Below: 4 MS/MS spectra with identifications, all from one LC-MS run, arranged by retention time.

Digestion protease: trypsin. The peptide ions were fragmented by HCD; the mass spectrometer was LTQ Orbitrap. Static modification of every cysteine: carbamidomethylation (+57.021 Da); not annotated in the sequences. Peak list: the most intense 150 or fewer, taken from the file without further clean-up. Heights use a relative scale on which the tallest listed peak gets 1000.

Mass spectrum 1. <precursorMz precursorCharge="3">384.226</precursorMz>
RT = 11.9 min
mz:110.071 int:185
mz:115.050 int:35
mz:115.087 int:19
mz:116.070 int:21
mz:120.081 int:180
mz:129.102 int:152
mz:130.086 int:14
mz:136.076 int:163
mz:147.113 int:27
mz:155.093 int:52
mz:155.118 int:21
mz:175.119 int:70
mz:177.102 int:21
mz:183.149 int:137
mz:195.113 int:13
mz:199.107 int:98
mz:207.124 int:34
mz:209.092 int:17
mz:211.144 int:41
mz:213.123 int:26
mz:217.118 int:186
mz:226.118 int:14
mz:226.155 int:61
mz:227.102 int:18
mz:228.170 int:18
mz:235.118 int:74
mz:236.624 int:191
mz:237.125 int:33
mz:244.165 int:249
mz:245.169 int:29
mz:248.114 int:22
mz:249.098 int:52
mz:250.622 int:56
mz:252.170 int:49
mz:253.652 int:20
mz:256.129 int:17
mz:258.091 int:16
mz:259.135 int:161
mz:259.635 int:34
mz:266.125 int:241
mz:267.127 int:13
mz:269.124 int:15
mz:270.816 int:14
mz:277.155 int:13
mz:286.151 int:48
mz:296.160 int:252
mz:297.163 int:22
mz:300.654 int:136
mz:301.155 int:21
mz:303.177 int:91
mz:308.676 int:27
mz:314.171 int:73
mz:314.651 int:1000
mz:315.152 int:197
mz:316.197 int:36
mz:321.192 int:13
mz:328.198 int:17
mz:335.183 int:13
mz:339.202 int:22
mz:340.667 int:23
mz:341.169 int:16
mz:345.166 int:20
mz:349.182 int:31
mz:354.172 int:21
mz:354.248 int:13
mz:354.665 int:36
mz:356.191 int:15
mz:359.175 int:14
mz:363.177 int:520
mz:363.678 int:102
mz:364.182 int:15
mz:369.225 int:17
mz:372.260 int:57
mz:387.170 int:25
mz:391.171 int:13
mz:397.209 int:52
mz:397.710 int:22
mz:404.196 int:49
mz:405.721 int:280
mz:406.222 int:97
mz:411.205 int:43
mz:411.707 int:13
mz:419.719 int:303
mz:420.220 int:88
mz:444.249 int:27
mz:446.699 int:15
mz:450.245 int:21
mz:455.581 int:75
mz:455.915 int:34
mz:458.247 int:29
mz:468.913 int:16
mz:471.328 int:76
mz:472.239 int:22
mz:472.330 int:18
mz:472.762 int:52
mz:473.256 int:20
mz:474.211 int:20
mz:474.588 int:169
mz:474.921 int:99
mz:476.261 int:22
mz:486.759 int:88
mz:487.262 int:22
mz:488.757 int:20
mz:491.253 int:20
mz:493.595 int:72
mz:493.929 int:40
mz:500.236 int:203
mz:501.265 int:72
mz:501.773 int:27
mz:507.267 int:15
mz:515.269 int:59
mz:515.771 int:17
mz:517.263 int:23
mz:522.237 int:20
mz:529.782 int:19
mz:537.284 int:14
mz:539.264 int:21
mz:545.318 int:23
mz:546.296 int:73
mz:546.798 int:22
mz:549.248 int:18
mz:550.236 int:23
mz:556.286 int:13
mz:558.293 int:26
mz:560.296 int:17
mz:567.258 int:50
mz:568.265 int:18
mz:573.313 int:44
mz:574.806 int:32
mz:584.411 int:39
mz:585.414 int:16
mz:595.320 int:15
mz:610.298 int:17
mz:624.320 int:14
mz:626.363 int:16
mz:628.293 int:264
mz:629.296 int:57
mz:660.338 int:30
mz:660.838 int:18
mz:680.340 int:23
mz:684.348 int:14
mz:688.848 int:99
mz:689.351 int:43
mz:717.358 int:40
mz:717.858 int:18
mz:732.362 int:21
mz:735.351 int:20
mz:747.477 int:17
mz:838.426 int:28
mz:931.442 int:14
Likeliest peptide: KGSMYIVKPK (high)
Mods: none; Bond coverage: 6 of 9; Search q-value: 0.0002; Precursor neutral mass: 1149.656 Da
Matched peaks: y2 at 244.165 | Y immonium at 136.076 | y1-H2O at 129.102 | y4 at 471.328 | y2-H2O at 226.155 | y3 at 372.260 | b5 at 567.258 | b4 at 404.196 | y5 at 584.411 | y2 isotope at 245.169 | y1 at 147.113 | b4-NH3 at 387.170 | b5-NH3 at 550.236 | b6 at 680.340 | a5 at 539.264 | y4 isotope at 472.330 | b5-H2O at 549.248 | b5 isotope at 568.265 | y6 at 747.477 | b3-NH3 at 256.129 | y5 isotope at 585.414 | y1-NH3 at 130.086 | y3-H2O at 354.248

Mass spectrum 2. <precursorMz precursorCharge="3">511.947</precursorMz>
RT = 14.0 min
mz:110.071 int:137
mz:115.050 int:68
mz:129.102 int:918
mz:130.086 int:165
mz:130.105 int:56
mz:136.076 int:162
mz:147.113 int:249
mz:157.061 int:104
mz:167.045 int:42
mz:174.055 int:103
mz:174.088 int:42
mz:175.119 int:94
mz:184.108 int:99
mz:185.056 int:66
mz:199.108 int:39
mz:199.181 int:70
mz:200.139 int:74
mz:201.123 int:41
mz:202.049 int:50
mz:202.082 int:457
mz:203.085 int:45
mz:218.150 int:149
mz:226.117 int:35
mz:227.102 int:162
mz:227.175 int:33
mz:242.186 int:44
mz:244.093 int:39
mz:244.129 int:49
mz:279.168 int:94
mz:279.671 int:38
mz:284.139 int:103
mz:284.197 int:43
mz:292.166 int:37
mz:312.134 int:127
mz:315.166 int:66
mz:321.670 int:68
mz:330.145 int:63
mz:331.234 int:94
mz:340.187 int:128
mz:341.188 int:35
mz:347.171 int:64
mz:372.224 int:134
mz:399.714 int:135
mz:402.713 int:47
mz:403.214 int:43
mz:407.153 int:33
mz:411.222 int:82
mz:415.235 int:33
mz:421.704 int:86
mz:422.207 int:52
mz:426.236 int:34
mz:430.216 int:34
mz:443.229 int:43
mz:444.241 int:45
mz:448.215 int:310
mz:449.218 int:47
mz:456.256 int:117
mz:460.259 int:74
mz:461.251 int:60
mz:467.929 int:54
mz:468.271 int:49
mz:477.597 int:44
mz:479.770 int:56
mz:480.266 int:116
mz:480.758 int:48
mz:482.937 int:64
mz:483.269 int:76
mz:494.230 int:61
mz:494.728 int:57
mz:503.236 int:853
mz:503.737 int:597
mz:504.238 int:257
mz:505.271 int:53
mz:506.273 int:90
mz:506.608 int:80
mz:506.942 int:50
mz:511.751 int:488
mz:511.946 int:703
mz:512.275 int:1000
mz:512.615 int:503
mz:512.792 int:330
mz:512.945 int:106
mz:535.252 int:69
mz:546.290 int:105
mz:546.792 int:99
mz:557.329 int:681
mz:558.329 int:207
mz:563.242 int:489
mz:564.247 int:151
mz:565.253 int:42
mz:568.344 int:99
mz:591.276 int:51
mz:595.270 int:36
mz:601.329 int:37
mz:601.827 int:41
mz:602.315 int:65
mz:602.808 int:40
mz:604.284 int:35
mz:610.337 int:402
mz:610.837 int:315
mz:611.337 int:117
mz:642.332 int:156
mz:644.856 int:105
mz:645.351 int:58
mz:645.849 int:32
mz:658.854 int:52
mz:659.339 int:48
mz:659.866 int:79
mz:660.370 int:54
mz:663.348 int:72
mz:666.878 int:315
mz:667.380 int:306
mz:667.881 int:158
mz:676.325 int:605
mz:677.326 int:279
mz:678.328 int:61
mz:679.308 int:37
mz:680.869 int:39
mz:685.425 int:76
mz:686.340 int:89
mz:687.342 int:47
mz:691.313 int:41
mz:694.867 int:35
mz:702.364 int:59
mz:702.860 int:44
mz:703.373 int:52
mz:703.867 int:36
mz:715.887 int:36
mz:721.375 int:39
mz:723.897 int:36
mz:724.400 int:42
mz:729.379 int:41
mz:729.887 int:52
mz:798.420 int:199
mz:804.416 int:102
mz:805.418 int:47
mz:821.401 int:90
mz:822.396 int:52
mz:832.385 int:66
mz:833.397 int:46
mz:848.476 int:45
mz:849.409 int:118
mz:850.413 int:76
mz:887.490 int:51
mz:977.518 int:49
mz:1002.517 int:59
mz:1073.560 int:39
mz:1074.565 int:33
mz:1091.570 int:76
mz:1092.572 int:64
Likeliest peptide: SNIKDQYKPEIAK (very high)
Mods: none; Bond coverage: 10 of 12; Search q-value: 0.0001; Precursor neutral mass: 1532.819 Da
Matched peaks: y1-H2O at 129.102 | precursor 3+ at 511.946 | y5 at 557.329 | b2 at 202.082 | y10 2+ at 610.337 | y10 2+ isotope at 610.837 | y11 2+ at 666.878 | y11 2+ isotope at 667.380 | y1 at 147.113 | y5 isotope at 558.329 | y1-NH3 at 130.086 | Y immonium at 136.076 | y11 2+ 2nd isotope at 667.881 | y2 at 218.150 | internal-PEI at 340.187 | b7 at 849.409 | y10 2+ 2nd isotope at 611.337 | y8-NH3 2+ at 480.266 | y9 2+ at 546.290 | y9 2+ isotope at 546.792 | y3 at 331.234 | y5 2+ at 279.168 | precursor-NH3 3+ at 506.273 | b6 at 686.340 | internal-PEIA at 411.222 | precursor-NH3 3+ isotope at 506.608 | y6 at 685.425 | y12 3+ isotope at 483.269 | b7 isotope at 850.413 | y9 at 1091.570 | y2-H2O at 200.139 | internal-KDQY at 535.252 | b3 at 315.166 | b2-NH3 at 185.056 | b7-NH3 at 832.385 | y9 isotope at 1092.572 | y12 3+ at 482.937 | y1-H2O isotope at 130.105 | y8-H2O 2+ at 479.770 | precursor-NH3 3+ 2nd isotope at 506.942 | b6 isotope at 687.342 | b2 isotope at 203.085 | a2 at 174.088 | y12 2+ isotope at 724.400 | y2-NH3 at 201.123 | y10-NH3 2+ at 601.827 | y9-H2O at 1073.560 | y5 2+ isotope at 279.671 | y10-H2O 2+ at 601.329 | y12 2+ at 723.897 | internal-PEI isotope at 341.188 | b4-NH3 at 426.236 | y9-H2O isotope at 1074.565 | internal-DQY at 407.153

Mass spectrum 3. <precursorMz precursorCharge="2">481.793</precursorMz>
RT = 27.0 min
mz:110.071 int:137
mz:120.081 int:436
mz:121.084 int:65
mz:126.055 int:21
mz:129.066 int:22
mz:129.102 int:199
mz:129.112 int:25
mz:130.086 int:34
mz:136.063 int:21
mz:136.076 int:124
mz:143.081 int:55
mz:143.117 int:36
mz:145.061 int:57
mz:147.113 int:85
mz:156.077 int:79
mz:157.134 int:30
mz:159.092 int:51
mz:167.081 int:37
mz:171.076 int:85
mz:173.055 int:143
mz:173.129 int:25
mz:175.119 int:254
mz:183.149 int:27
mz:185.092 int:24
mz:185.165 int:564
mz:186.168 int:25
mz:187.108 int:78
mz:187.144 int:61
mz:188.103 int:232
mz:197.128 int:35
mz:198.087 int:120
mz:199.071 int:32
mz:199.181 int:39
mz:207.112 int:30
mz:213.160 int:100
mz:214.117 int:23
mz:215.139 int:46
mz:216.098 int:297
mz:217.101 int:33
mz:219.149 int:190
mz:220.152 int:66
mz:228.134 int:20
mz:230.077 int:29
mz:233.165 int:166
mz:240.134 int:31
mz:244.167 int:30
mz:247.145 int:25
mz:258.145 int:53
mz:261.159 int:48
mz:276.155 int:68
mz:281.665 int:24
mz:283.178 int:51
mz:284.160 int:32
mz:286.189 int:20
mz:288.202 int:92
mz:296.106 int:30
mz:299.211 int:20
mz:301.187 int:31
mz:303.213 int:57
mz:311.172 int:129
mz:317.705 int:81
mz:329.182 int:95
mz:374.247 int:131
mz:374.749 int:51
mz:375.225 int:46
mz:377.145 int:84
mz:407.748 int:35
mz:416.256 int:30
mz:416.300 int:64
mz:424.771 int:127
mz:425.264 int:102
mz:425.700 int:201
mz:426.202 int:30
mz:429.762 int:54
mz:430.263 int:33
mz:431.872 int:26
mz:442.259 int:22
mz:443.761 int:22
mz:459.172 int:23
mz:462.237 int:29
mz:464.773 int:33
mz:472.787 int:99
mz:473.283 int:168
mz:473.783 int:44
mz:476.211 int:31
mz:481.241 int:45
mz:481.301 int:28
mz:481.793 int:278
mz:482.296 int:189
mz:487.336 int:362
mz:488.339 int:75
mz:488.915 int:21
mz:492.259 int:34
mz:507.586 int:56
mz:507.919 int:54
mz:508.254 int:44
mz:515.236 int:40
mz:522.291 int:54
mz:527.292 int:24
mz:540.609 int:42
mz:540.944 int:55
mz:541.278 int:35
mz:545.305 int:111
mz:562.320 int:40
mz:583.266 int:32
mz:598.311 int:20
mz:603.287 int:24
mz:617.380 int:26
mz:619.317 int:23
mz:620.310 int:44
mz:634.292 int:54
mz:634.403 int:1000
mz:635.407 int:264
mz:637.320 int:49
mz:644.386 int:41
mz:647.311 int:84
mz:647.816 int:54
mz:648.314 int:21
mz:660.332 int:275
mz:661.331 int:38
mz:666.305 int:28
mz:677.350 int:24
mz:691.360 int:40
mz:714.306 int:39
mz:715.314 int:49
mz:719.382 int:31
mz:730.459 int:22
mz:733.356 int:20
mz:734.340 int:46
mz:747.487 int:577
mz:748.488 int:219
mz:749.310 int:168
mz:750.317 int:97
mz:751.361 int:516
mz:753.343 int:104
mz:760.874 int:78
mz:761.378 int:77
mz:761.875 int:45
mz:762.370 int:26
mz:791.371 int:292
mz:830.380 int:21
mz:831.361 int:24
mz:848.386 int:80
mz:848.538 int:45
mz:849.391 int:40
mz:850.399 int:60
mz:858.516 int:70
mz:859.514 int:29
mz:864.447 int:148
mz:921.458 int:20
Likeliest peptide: NTLFAIKR (very high)
Mods: none; Bond coverage: 7 of 7; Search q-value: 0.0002; Precursor neutral mass: 961.571 Da
Matched peaks: y5 at 634.403 | y6 at 747.487 | F immonium at 120.081 | y4 at 487.336 | b2 at 216.098 | precursor 2+ at 481.793 | y5 isotope at 635.407 | y1 at 175.119 | a2 at 188.103 | y6 isotope at 748.488 | precursor 2+ isotope at 482.296 | precursor-NH3 2+ at 473.283 | internal-LF-CO at 233.165 | y6 2+ at 374.247 | b3-H2O at 311.172 | y7 2+ at 424.771 | b2-H2O at 198.087 | precursor-H2O 2+ at 472.787 | b3 at 329.182 | y5 2+ at 317.705 | y4 isotope at 488.339 | F immonium isotope at 121.084 | y3 at 416.300 | internal-TL-CO at 187.144 | y2 at 303.213 | y6 2+ isotope at 374.749 | internal-LF at 261.159 | internal-TL at 215.139 | y7 at 848.538 | precursor-NH3 2+ isotope at 473.783 | internal-TL-H2O at 197.128 | b2 isotope at 217.101 | b2-NH3 at 199.071 | a3 at 301.187 | y7-NH3 2+ at 416.256 | y5-NH3 at 617.380 | R immonium at 129.112 | y6-NH3 at 730.459 | y2-NH3 at 286.189

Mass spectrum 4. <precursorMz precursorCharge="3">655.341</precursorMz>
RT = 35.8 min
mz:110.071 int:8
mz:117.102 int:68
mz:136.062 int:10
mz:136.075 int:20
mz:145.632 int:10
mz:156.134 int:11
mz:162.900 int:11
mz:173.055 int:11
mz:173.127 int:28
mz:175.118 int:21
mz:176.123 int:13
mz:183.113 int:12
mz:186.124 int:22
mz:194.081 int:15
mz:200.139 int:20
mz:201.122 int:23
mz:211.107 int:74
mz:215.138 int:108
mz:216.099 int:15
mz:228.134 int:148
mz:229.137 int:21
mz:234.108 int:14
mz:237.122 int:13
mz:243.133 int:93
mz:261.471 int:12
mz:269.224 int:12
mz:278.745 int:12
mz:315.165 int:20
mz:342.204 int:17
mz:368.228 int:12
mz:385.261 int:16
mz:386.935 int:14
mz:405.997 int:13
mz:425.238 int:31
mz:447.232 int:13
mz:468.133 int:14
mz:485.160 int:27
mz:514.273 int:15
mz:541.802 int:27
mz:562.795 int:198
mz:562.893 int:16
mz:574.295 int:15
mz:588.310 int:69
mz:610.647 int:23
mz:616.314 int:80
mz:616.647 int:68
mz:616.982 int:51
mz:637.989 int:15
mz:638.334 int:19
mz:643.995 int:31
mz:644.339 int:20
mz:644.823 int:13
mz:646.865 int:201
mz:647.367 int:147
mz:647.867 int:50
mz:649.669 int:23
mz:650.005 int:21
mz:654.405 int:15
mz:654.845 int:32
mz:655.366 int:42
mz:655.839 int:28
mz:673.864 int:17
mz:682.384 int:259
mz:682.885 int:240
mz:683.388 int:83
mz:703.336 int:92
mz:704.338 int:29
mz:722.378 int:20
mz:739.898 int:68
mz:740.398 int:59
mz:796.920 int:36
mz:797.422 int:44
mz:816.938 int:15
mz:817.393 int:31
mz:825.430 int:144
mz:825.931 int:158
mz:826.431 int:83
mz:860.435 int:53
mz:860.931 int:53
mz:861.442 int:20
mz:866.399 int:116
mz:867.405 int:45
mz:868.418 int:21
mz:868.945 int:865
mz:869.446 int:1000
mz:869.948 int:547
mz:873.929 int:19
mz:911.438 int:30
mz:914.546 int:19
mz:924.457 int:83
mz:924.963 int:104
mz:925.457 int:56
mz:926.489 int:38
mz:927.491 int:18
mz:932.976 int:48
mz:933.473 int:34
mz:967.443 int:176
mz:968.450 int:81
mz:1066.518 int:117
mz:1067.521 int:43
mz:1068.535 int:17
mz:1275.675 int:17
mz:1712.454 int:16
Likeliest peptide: VQSGNDAPIRPGNCLPLR (very high)
Mods: only the fixed ones; Bond coverage: 10 of 17; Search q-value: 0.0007; Precursor neutral mass: 1963.001 Da
Matched peaks: y16 2+ isotope at 869.446 | y16 2+ at 868.945 | y16 2+ 2nd isotope at 869.948 | y12 2+ at 682.384 | y12 2+ isotope at 682.885 | y11 2+ at 646.865 | y15 2+ isotope at 825.931 | b2 at 228.134 | y11 2+ isotope at 647.367 | y15 2+ at 825.430 | y17-NH3 2+ isotope at 924.963 | y12 2+ 2nd isotope at 683.388 | y17-NH3 2+ at 924.457 | y15 2+ 2nd isotope at 826.431 | b2-NH3 at 211.107 | y13 2+ at 739.898 | y13 2+ isotope at 740.398 | y17-NH3 2+ 2nd isotope at 925.457 | y16-NH3 2+ isotope at 860.931 | y16-NH3 2+ at 860.435 | y11 2+ 2nd isotope at 647.867 | y17 2+ at 932.976 | y14 2+ isotope at 797.422 | y8 at 926.489 | y14 2+ at 796.920 | y17 2+ isotope at 933.473 | y9 2+ at 541.802 | precursor-NH3 3+ at 649.669 | b2 isotope at 229.137 | y1 at 175.118 | precursor-NH3 3+ isotope at 650.005 | b3 at 315.165 | a2 at 200.139 | y8 isotope at 927.491 | y12-NH3 2+ at 673.864 | internal-QS at 216.099 | b13-H2O 2+ at 644.823 | y3-NH3 at 368.228